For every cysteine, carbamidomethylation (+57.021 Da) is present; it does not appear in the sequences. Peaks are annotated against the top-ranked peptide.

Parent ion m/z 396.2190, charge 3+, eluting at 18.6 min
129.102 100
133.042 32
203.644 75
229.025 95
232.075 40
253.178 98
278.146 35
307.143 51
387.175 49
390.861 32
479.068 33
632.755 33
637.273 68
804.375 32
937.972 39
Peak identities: 129.102 -> b2^2, 133.042 -> immonium C(cam), 307.143 -> y2, 637.273 -> y5
Leading candidate: KKPPVCAVCK
Conf.: probable, 90%
Modified residues: only the fixed ones
Elemental formula: C51H91N15O13S2
Share of listed intensity explained: 31%
Species: Homo sapiens
Observed mass: 1185.635 Da
Residues the ladder does not order: P3-V5, C6-V8, C9-K10

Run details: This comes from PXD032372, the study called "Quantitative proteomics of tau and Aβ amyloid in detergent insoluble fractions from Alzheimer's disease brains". Species: Homo sapiens. Experimental condition: material: frontal cortex; clinical group: Alzheimer's disease. Protease used: trypsin. Spectra from Orbitrap Eclipse, fragmentation method HCD.